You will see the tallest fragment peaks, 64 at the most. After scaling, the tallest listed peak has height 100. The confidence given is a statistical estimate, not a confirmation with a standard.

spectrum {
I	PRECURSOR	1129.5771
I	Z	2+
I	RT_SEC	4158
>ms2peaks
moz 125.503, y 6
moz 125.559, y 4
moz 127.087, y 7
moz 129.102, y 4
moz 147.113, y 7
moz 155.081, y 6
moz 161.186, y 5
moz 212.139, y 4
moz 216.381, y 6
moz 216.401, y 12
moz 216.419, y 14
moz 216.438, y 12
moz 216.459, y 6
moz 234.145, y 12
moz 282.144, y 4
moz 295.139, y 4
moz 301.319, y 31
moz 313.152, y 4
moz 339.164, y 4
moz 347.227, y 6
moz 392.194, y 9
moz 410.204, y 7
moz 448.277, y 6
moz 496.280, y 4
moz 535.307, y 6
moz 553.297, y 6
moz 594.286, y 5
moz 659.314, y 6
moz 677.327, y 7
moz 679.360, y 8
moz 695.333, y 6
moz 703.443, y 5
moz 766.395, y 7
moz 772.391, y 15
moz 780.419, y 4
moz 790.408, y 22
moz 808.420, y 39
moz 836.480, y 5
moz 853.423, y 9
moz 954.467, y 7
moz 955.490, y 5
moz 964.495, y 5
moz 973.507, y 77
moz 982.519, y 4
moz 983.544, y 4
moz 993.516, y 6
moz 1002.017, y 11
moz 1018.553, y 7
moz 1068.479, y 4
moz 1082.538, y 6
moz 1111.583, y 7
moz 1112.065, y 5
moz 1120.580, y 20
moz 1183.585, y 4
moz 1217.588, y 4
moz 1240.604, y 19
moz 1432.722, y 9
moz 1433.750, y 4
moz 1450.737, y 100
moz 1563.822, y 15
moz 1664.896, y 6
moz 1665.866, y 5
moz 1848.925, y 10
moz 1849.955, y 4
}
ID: GPTGPPSTLPLGTQTSSGSSTLSK
Probability correct: 99%
Elemental formula: C95H160N26O37; Calculated monoisotopic mass: 2257.1438 Da; Explained intensity: 73%; Protein's organism: Mus musculus; Measured neutral mass: 2257.140 Da; Residues the ladder does not order: G1-P2, P6-S7, P10-L11, G18-S19
Fragment assignments: a2 at 127.087; y1-H2O at 129.102; y1 at 147.113; b2 at 155.081; y2 at 234.145; int(PPS) at 282.144; b4-H2O at 295.139; b4 at 313.152; int(GPPS) at 339.164; y3 at 347.227; b5-H2O at 392.194; b5 at 410.204; y4 at 448.277; y5 at 535.307; b7 at 594.286; b8-H2O at 677.327; y7 at 679.360; b8 at 695.333; y8 at 766.395; a9 at 780.419; b9-H2O at 790.408; b9 at 808.420; y9 at 853.423; y10 at 954.467; y20-H2O++ at 964.495; y20++ at 973.507; y21-NH3++ at 993.516; y21++ at 1002.017; b11 at 1018.553; y11 at 1082.538; parent-H2O++ at 1120.580; y12 at 1183.585; y13 at 1240.604; y15-H2O at 1432.722; y15 at 1450.737; y16 at 1563.822; y17 at 1664.896; y19 at 1848.925

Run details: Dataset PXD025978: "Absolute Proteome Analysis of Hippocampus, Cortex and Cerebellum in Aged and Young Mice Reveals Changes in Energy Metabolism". Sample species: Mus musculus. Recorded for this sample: strain: C57BL/10J; extract: SDS lysate, MED FASP LysC and trypsin digest. Digested with trypsin. Recorded with HCD fragmentation (instrument: Q Exactive HF).